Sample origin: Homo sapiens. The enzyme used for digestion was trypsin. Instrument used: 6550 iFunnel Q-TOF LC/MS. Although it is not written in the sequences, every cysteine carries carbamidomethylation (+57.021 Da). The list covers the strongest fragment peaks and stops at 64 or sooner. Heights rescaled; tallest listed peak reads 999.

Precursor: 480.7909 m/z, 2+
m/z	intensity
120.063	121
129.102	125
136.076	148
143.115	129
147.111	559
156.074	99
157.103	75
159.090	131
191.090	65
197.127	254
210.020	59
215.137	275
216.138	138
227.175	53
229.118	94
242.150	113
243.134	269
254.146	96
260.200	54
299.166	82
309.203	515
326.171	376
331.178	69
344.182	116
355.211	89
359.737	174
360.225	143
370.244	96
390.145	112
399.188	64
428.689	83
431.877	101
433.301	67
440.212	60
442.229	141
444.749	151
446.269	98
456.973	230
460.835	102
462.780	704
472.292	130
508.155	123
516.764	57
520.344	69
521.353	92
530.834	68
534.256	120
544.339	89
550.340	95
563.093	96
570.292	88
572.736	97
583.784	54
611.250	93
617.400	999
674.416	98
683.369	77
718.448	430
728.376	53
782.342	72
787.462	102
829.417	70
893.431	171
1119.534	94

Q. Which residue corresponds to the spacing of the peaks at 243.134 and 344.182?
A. They sit 101.048 apart, and that matches threonine (T) (residue mass 101.048).

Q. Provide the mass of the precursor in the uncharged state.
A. 959.567 Da [(m/z − 1.00728) × 2].

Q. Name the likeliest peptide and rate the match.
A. ELTPFLLK (prob. 98%)

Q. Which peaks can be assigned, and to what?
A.
129.10 → y1-H2O
147.11 → y1
215.14 → a2
243.13 → b2
260.20 → y2
309.20 → y5^2
326.17 → b3-H2O
344.18 → b3
520.34 → y4
570.29 → b5-H2O
617.40 → y5
683.37 → b6-H2O
718.45 → y6

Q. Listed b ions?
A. b2 and b3.

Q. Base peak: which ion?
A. The signal at m/z 617.400 corresponds to y5, namely the last 5 residues (PFLLK), charge 1+.

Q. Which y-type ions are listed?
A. y1, y2, y4, y5 and y6.

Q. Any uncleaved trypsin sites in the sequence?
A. There are none.